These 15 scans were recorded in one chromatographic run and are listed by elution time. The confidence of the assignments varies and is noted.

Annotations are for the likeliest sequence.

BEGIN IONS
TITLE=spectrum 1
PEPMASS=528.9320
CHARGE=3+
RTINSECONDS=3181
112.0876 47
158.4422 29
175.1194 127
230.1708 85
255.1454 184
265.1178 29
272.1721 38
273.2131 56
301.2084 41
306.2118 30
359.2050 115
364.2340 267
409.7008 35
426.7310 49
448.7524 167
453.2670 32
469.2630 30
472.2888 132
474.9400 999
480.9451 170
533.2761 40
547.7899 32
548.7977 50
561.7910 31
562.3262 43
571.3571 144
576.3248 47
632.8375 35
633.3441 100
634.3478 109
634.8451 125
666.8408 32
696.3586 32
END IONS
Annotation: 175.1194 -> y1, 272.1721 -> y2, 359.2050 -> y3, 472.2888 -> y4, 571.3571 -> y5, 364.2340 -> y6++, 301.2084 -> b1, 255.1454 -> y2-NH3, 273.2131 -> a1, 112.0876 -> imm(R-NH3), 230.1708 -> intact tag
Assignment: (tmt)-AM(ox)S(ph)QDRVLSPR
P(correct): 0.99
Could also be: none
Modified residues: a TMT 6/10/11-plex tag on the N-terminus, oxidation on M2 and phosphorylation on S3 | Molecular formula: C59[13C]4H111N19[15N]O23PS | Protein: Protein shisa-6 (Shisa6, Q3UH99) | Location: 390-400 | Precursor neutral mass: 1583.774 Da

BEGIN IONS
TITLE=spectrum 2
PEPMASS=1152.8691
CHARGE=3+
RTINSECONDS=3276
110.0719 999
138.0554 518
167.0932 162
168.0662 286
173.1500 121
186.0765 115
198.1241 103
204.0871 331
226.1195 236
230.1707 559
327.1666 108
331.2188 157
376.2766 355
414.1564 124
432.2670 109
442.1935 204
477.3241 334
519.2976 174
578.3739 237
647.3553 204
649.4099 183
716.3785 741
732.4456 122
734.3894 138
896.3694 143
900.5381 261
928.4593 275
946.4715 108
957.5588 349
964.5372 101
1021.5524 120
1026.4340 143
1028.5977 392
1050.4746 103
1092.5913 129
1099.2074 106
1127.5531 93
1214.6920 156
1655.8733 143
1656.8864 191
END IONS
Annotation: 376.2766 -> y1, 477.3241 -> y2, 578.3739 -> y3, 649.4099 -> y4, 964.5372 -> y7, 1021.5524 -> y8, 1092.5913 -> y9, 331.2188 -> b1, 432.2670 -> b2, 519.2976 -> b3, 647.3553 -> b4, 1026.4340 -> b7, 732.4456 -> y5-CH4SO, 900.5381 -> y7-CH4SO, 957.5588 -> y8-CH4SO, 1028.5977 -> y9-CH4SO, 1214.6920 -> y11-CH4SO, 1655.8733 -> y15-CH4SO, 716.3785 -> b5-H3PO4, 928.4593 -> b7-H3PO4, 1127.5531 -> b9-H3PO4, 198.1241 -> internal PQ-CO, 226.1195 -> internal PQ, 327.1666 -> internal PQT, 442.1935 -> internal PQTD, 110.0719 -> imm(H), 230.1707 -> intact tag, 1656.8864 -> y15-CH4SO M+1
Assignment: (tmt)-TTSQS(ph)PDAQASC(cam)GHPQTDSVAGPAM(ox)ATTK(tmt)
P(correct): 0.85
Could also be: (tmt)-TTSQSPDAQAS(ph)C(cam)GHPQTDSVAGPAM(ox)ATTK(tmt) (0.10)
The fragments leave the site open.
Modified residues: a TMT 6/10/11-plex tag on the N-terminus, phosphorylation on S5, carbamidomethylation on C12, oxidation on M25 and a TMT 6/10/11-plex tag on K29 | Molecular formula: C132[13C]8H229N38[15N]2O55PS2 | Protein: Diacylglycerol kinase eta (Dgkh, D3YXJ0) | Location: 673-701 | Precursor neutral mass: 3455.585 Da

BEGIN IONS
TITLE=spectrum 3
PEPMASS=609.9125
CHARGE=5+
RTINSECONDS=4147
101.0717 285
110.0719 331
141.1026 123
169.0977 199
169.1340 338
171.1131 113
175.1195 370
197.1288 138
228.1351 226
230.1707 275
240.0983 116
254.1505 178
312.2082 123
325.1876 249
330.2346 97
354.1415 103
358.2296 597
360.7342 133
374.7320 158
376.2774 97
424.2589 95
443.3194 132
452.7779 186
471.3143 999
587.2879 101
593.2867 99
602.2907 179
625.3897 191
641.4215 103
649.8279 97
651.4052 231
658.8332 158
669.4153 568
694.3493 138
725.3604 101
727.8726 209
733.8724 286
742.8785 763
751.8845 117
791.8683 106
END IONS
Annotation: 175.1195 -> y1, 791.8683 -> y13++, 358.2296 -> b1, 471.3143 -> b2, 669.4153 -> b4, 602.2907 -> y10-H3PO4++, 658.8332 -> y11-H3PO4++, 694.3493 -> y12-H3PO4++, 742.8785 -> y13-H3PO4++, 651.4052 -> b4-H2O, 330.2346 -> a1, 443.3194 -> a2, 641.4215 -> a4, 141.1026 -> internal PA-CO, 169.0977 -> internal PA, 169.1340 -> internal PV-CO, 171.1131 -> internal AV, 197.1288 -> internal PV, 228.1351 -> internal VQ, 254.1505 -> internal PVG, 325.1876 -> internal PVGA, 424.2589 -> internal PVGAV, 101.0717 -> imm(Q), 110.0719 -> imm(H), 230.1707 -> intact tag
Assignment: (tmt)-QLPTPVGAVQQDPALSS(ph)NREAHQHR
P(correct): 0.45
Could also be: (tmt)-QLPTPVGAVQQDPALS(ph)SNREAHQHR (0.45)
The fragments leave the site open.
Protein: Casein kinase I isoform gamma-3 (Csnk1g3, Q8C4X2) | Location: 330-354 | Precursor neutral mass: 3044.526 Da

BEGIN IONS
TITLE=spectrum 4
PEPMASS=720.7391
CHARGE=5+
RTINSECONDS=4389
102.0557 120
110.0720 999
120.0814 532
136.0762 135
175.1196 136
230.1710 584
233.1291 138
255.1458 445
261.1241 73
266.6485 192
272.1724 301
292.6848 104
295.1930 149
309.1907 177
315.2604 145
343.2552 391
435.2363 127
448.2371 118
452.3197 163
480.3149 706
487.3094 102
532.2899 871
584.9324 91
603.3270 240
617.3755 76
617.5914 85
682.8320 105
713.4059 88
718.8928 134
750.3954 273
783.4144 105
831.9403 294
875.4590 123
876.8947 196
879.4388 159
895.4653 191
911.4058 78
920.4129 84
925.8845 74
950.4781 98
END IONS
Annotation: 175.1196 -> y1, 272.1724 -> y2, 435.2363 -> y3, 532.2899 -> y4, 266.6485 -> y4++, 603.3270 -> y5, 750.3954 -> y6, 879.4388 -> y7, 950.4781 -> y8, 718.8928 -> y10++, 783.4144 -> y11++, 831.9403 -> y12++, 875.4590 -> y13++, 343.2552 -> b1, 480.3149 -> b2, 617.3755 -> b3, 309.1907 -> b3++, 895.4653 -> b5, 448.2371 -> b5++, 925.8845 -> b13++, 617.5914 -> b13+++, 255.1458 -> y2-NH3, 682.8320 -> b9-H3PO4++, 876.8947 -> b13-H3PO4++, 920.4129 -> b14-H3PO4++, 315.2604 -> a1, 452.3197 -> a2, 233.1291 -> internal PY-CO, 261.1241 -> internal PY, 487.3094 -> internal EK(tmt), 713.4059 -> internal PEK(tmt)E, 102.0557 -> imm(E), 110.0720 -> imm(H), 120.0814 -> imm(F), 136.0762 -> imm(Y), 230.1710 -> intact tag
Assignment: (tmt)-LHHYDERS(ph)DGESDSPEK(tmt)EAEFAPYPR
P(correct): 0.95
Could also be: none
Modified residues: a TMT 6/10/11-plex tag on the N-terminus, phosphorylation on S8 and a TMT 6/10/11-plex tag on K17 | Molecular formula: C148[13C]8H230N39[15N]2O55P | Protein: Amyloid-beta A4 precursor protein-binding family A member 1 (Apba1, B2RUJ5) | Location: 239-264 | Precursor neutral mass: 3598.659 Da

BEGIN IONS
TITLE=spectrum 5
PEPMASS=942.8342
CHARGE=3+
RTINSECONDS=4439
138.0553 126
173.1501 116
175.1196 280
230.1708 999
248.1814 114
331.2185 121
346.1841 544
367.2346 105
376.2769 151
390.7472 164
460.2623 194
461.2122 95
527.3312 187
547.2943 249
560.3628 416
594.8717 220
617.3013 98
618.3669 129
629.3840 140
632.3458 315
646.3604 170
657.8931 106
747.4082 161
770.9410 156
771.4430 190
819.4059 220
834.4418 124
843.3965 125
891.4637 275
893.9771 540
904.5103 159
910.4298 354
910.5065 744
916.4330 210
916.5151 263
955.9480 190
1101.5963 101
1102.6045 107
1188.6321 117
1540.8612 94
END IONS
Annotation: 376.2769 -> y1, 560.3628 -> y3, 594.8717 -> y7++, 331.2185 -> b1, 460.2623 -> b2, 547.2943 -> b3, 646.3604 -> b4, 747.4082 -> b5, 834.4418 -> b6, 891.4637 -> b7, 1101.5963 -> b9, 1188.6321 -> b10, 629.3840 -> y4-H2O, 657.8931 -> y9-H3PO4++, 1540.8612 -> y11-H3PO4, 770.9410 -> y11-H3PO4++, 618.3669 -> a4, 230.1708 -> intact tag, 771.4430 -> y11-H3PO4++ M+1, 1102.6045 -> b9 M+1
Assignment: (tmt)-TESVTSGPLSPEGS(ph)PSK(tmt)SPSK(tmt)
P(correct): 0.60
Could also be: (tmt)-TESVTSGPLSPEGSPSK(tmt)S(ph)PSK(tmt) (0.35)
The fragments leave the site open.
Protein: Beta-adducin (Add2, Q9QYB8) | Location: 683-703 | Precursor neutral mass: 2825.481 Da

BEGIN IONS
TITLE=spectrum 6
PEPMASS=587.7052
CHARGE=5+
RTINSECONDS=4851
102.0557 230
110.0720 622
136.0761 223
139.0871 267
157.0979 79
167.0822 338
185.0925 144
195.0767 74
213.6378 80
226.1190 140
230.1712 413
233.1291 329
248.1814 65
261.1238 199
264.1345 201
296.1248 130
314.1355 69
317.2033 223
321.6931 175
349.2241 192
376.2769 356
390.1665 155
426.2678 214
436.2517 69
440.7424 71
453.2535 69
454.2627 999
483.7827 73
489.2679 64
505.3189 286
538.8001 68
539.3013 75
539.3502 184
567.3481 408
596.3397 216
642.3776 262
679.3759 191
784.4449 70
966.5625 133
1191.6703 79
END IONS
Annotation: 376.2769 -> y1, 505.3189 -> y2, 642.3776 -> y3, 321.6931 -> y3++, 966.5625 -> y7, 483.7827 -> y7++, 1191.6703 -> y9, 596.3397 -> y9++, 317.2033 -> b1, 454.2627 -> b2, 567.3481 -> b3, 440.7424 -> b6++, 489.2679 -> b7++, 539.3013 -> y8-NH3++, 679.3759 -> y11-H3PO4++, 784.4449 -> y13-H3PO4++, 436.2517 -> b2-H2O, 426.2678 -> a2, 539.3502 -> a3, 157.0979 -> internal PS-CO, 167.0822 -> internal PS-H2O, 185.0925 -> internal PS, 226.1190 -> internal PQ, 233.1291 -> internal PY-CO, 261.1238 -> internal PY, 296.1248 -> internal PSE-H2O, 314.1355 -> internal PSE, 390.1665 -> internal EPY, 102.0557 -> imm(E), 110.0720 -> imm(H), 136.0761 -> imm(Y), 230.1712 -> intact tag
Assignment: (tmt)-SHIPSEPYEPIS(ph)PPQGPAVHEK(tmt)
P(correct): 0.98
Could also be: none
Modified residues: a TMT 6/10/11-plex tag on the N-terminus, phosphorylation on S12 and a TMT 6/10/11-plex tag on K22 | Molecular formula: C124[13C]8H203N30[15N]2O41P | Protein: Nuclear receptor corepressor 1 (Ncor1, Q60974) | Location: 2154-2175 | Precursor neutral mass: 2933.490 Da

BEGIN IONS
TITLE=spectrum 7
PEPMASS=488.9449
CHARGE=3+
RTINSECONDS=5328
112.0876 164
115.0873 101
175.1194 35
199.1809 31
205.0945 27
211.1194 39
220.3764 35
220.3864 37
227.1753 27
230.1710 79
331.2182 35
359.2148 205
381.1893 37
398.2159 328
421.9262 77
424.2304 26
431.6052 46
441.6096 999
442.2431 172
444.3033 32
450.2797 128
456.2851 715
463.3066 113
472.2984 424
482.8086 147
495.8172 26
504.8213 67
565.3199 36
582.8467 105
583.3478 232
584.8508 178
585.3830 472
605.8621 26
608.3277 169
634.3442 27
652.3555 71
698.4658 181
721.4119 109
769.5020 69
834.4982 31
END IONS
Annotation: 175.1194 -> y1, 359.2148 -> b1, 472.2984 -> b2, 585.3830 -> b3, 698.4658 -> b4, 769.5020 -> b5, 463.3066 -> b6++, 442.2431 -> y4-H3PO4, 504.8213 -> y9-H3PO4++, 331.2182 -> a1, 444.3033 -> a2, 456.2851 -> precursor-H3PO4+++, 199.1809 -> internal LL-CO, 227.1753 -> internal LL, 112.0876 -> imm(R-NH3), 230.1710 -> intact tag
Assignment: (tmt)-ELLLARPTS(ph)R
P(correct): 0.60
Could also be: (tmt)-ELLLARPT(ph)SR (0.40)
The fragments leave the site open.
Protein: Transmembrane protein 179 (Tmem179, Q8BHH9) | Location: 213-222 | Precursor neutral mass: 1463.813 Da

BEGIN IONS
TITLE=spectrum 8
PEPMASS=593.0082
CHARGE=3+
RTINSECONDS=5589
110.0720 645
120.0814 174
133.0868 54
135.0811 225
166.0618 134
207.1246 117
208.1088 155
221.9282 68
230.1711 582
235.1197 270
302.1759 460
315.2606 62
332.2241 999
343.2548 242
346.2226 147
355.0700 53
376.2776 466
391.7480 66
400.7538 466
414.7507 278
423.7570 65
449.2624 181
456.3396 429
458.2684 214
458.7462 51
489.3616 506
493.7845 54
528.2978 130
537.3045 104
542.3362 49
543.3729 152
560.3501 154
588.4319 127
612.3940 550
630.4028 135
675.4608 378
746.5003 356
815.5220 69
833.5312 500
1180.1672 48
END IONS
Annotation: 376.2776 -> y1, 489.3616 -> y2, 588.4319 -> y3, 675.4608 -> y4, 746.5003 -> y5, 833.5312 -> y6, 343.2548 -> b1, 456.3396 -> b2, 543.3729 -> b3, 815.5220 -> y6-H2O, 612.3940 -> b4-H3PO4, 423.7570 -> b6-H3PO4++, 315.2606 -> a1, 560.3501 -> precursor-H3PO4+++, 207.1246 -> internal PH-CO, 235.1197 -> internal PH, 110.0720 -> imm(H), 230.1711 -> intact tag
Assignment: (tmt)-LLSS(ph)PHSASVLK(tmt)
P(correct): 0.98
Could also be: none
Modified residues: a TMT 6/10/11-plex tag on the N-terminus, phosphorylation on S4 and a TMT 6/10/11-plex tag on K12 | Molecular formula: C71[13C]8H136N17[15N]2O24P | Protein: Neuronal PAS domain-containing protein 3 (Npas3, Q9QZQ0) | Location: 640-651 | Precursor neutral mass: 1776.003 Da

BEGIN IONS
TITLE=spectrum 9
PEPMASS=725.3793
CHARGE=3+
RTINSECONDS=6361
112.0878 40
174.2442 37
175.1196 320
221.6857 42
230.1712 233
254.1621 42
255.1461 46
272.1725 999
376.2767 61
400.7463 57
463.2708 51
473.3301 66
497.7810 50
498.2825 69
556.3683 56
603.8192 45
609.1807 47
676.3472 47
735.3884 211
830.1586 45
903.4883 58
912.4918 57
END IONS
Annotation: 175.1196 -> y1, 272.1725 -> y2, 463.2708 -> b6++, 254.1621 -> y2-H2O, 255.1461 -> y2-NH3, 497.7810 -> b7-H3PO4++, 603.8192 -> b9-H3PO4++, 112.0878 -> imm(R-NH3), 230.1712 -> intact tag
Assignment: (tmt)-EAIREPS(ph)PDGSLILDPR
P(correct): 0.85
Could also be: none
Modified residues: a TMT 6/10/11-plex tag on the N-terminus and phosphorylation on S7 | Molecular formula: C88[13C]4H154N24[15N]O33P | Protein: Family with sequence similarity 149, member B (Fam149b, A0A2C9F2B4) | Location: 225-241 | Precursor neutral mass: 2173.116 Da

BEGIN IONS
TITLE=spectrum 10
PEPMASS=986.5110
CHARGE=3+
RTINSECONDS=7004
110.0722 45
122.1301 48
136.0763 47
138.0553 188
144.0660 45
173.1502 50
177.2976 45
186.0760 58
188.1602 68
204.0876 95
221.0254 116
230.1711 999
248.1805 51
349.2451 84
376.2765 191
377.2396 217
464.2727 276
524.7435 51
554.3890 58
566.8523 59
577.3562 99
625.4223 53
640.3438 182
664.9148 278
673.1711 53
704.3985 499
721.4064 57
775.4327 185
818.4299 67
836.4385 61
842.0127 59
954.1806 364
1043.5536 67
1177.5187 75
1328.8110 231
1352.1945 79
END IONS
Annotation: 376.2765 -> y1, 704.3985 -> y4, 775.4327 -> y5, 566.8523 -> y6++, 1328.8110 -> y8, 664.9148 -> y8++, 377.2396 -> b1, 464.2727 -> b2, 577.3562 -> b3, 721.4064 -> b5, 836.4385 -> b6, 818.4299 -> b6-H2O, 1177.5187 -> b9-H2O, 349.2451 -> a1, 554.3890 -> internal PVK(tmt), 625.4223 -> internal PVK(tmt)A, 230.1711 -> intact tag
Assignment: (tmt)-FSIGSDEDDS(ph)PGLPVK(tmt)APC(cam)AK(tmt)
P(correct): 0.85
Could also be: (tmt)-FSIGS(ph)DEDDSPGLPVK(tmt)APC(cam)AK(tmt) (0.15)
The fragments leave the site open.
Modified residues: a TMT 6/10/11-plex tag on the N-terminus, phosphorylation on S10, a TMT 6/10/11-plex tag on K16, carbamidomethylation on C19 and a TMT 6/10/11-plex tag on K21 | Molecular formula: C118[13C]12H209N27[15N]3O43PS | Protein: Anion exchange protein 3 (Slc4a3, P16283) | Location: 166-186 | Precursor neutral mass: 2956.511 Da

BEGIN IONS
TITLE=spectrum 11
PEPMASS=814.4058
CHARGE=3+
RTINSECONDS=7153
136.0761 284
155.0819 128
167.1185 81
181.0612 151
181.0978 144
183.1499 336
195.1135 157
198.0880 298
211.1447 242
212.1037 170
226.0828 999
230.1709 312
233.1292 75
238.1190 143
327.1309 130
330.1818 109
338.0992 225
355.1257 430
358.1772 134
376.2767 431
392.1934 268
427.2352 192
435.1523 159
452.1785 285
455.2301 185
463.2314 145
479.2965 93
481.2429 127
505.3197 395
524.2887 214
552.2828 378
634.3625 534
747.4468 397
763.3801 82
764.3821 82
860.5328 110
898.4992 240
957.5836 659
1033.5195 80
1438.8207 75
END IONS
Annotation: 376.2767 -> y1, 505.3197 -> y2, 634.3625 -> y3, 747.4468 -> y4, 860.5328 -> y5, 957.5836 -> y6, 479.2965 -> y6++, 226.0828 -> b2-H3PO4, 355.1257 -> b3-H3PO4, 452.1785 -> b4-H3PO4, 155.0819 -> internal PG, 167.1185 -> internal PP-CO, 183.1499 -> internal PL-CO, 195.1135 -> internal PP, 211.1447 -> internal PL, 212.1037 -> internal PGG, 358.1772 -> internal PPY, 455.2301 -> internal PPPY, 481.2429 -> internal PGGPTA, 552.2828 -> internal PPPPY, 136.0761 -> imm(Y), 230.1709 -> intact tag
Assignment: (ac)-S(ph)NEPPPPYPGGPTAPLLEEK(tmt)
P(correct): 0.85
Could also be: none
Modified residues: acetylation on the N-terminus, phosphorylation on S1 and a TMT 6/10/11-plex tag on K20 | Molecular formula: C105[13C]4H167N23[15N]O37P | Protein: Cell death-inducing p53-target protein 1 (Cdip1, Q9DB75) | Location: 2-21 | Precursor neutral mass: 2440.196 Da

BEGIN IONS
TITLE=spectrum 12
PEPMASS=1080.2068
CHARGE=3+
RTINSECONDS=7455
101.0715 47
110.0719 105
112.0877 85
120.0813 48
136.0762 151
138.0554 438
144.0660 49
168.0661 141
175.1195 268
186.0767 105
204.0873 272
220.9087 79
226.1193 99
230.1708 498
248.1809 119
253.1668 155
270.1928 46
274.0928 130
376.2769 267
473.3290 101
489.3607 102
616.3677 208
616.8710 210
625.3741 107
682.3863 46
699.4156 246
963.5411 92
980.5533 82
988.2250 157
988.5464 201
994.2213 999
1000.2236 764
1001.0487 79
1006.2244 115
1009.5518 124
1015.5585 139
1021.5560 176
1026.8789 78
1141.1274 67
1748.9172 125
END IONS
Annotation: 175.1195 -> y1, 699.4156 -> y6, 980.5533 -> y9, 625.3741 -> y11++, 682.3863 -> y6-NH3, 963.5411 -> y9-NH3, 616.3677 -> y11-H2O++, 616.8710 -> y11-NH3++, 112.0877 -> imm(R-NH3), 230.1708 -> intact tag
Assignment: (tmt)-M(ox)S(ph)RGSVGPAPSLS(ph)ELDLRPPSPINLSR
P(correct): 0.10
Could also be: (tmt)-M(ox)SRGS(ph)VGPAPSLS(ph)ELDLRPPSPINLSR (0.10); (tmt)-M(ox)S(ph)RGSVGPAPS(ph)LSELDLRPPSPINLSR (0.10); (tmt)-M(ox)SRGS(ph)VGPAPS(ph)LSELDLRPPSPINLSR (0.10)
The fragments leave the site open.
Precursor neutral mass: 3237.599 Da

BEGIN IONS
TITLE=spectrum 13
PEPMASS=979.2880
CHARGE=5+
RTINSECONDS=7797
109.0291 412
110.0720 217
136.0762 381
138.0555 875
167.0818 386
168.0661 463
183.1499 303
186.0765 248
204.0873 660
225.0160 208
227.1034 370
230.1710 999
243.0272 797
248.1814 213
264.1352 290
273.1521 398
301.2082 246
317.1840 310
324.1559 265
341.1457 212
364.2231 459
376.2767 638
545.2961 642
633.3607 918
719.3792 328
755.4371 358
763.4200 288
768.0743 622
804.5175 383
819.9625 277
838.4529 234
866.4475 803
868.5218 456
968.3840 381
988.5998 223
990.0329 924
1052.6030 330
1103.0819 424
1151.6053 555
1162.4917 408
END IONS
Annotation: 376.2767 -> y1, 763.4200 -> y9++, 819.9625 -> y10++, 990.0329 -> y13++, 1103.0819 -> y15++, 1151.6053 -> y16++, 768.0743 -> y16+++, 301.2082 -> b1, 545.2961 -> b3, 755.4371 -> b5, 868.5218 -> b6, 1052.6030 -> b8, 804.5175 -> b6-CH4SO, 988.5998 -> b8-CH4SO, 324.1559 -> internal PPE, 341.1457 -> internal PQD, 230.1710 -> intact tag
Assignment: (tmt)-APM(ox)PLLPSPPPPEPESSEDPIS(ph)PPEPQDLSSSIC(cam)K(tmt)EEK(tmt)
P(correct): 0.45
Could also be: (tmt)-APM(ox)PLLPSPPPPEPES(ph)SEDPISPPEPQDLSSSIC(cam)K(tmt)EEK(tmt) (0.20); (tmt)-APM(ox)PLLPSPPPPEPESS(ph)EDPISPPEPQDLSSSIC(cam)K(tmt)EEK(tmt) (0.20); (tmt)-APM(ox)PLLPS(ph)PPPPEPESSEDPISPPEPQDLSSSIC(cam)K(tmt)EEK(tmt) (0.05)
The fragments leave the site open.
Protein: Methyl-CpG-binding protein 2 (Mecp2, Q9Z2D6) | Location: 378-415 | Precursor neutral mass: 4891.404 Da

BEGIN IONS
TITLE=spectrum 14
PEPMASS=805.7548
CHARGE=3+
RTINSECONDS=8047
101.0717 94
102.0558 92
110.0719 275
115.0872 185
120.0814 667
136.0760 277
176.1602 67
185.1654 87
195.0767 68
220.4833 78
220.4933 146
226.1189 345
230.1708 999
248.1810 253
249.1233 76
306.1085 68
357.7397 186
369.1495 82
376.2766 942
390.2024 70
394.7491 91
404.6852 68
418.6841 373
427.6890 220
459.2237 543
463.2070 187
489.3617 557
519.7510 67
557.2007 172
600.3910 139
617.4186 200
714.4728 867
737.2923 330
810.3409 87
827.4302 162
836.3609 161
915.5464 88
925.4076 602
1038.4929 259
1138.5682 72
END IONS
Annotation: 376.2766 -> y1, 489.3617 -> y2, 617.4186 -> y3, 714.4728 -> y4, 357.7397 -> y4++, 915.5464 -> y6, 390.2024 -> b1, 557.2007 -> b2, 925.4076 -> b6, 1038.4929 -> b7, 600.3910 -> y3-NH3, 459.2237 -> b2-H3PO4, 737.2923 -> b4-H2O, 836.3609 -> b5-H2O, 827.4302 -> b6-H3PO4, 226.1189 -> internal PQ, 101.0717 -> imm(Q), 102.0558 -> imm(E), 120.0814 -> imm(F), 230.1708 -> intact tag
Assignment: (tmt)-C(cam)S(ph)PTVALVEFSSNPQLK(tmt)
P(correct): 0.99
Could also be: none
Modified residues: a TMT 6/10/11-plex tag on the N-terminus, carbamidomethylation on C1, phosphorylation on S2 and a TMT 6/10/11-plex tag on K17 | Molecular formula: C98[13C]8H174N23[15N]2O34PS | Protein: LIM and calponin homology domains-containing protein 1 (Limch1, Q3UH68) | Location: 671-687 | Precursor neutral mass: 2414.243 Da

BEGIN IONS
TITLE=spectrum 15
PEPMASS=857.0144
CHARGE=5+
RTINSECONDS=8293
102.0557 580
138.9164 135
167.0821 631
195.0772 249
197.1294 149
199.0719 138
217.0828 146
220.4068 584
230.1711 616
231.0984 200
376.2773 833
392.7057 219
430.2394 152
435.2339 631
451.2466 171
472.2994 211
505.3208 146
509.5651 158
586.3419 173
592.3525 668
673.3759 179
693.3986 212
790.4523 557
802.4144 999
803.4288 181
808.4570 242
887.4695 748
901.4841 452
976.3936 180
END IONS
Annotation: 376.2773 -> y1, 505.3208 -> y2, 592.3525 -> y3, 693.3986 -> y4, 790.4523 -> y5, 472.2994 -> b2, 586.3419 -> b3, 673.3759 -> b4, 802.4144 -> b5, 901.4841 -> b6, 430.2394 -> y6-H3PO4++, 199.0719 -> internal SE-H2O, 217.0828 -> internal SE, 231.0984 -> internal ET, 102.0557 -> imm(E), 230.1711 -> intact tag
Assignment: (tmt)-ELNSEVASETESTVDSEFSRPQFEDLAPS(ph)PTSEK(tmt)
P(correct): 0.70
Could also be: (tmt)-ELNSEVAS(ph)ETESTVDSEFSRPQFEDLAPSPTSEK(tmt) (0.05)
The fragments leave the site open.
Precursor neutral mass: 4280.036 Da

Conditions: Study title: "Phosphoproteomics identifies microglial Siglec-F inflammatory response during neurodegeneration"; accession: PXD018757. Sample species: Mus musculus. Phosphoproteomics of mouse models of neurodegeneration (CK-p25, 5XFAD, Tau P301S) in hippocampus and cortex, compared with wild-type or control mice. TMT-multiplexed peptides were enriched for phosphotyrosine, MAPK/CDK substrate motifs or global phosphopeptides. Experimental condition: method: TMT labelled, phosphopeptide enrichment, LC-MS/MS. Digestion: trypsin. Precursors were fragmented using HCD.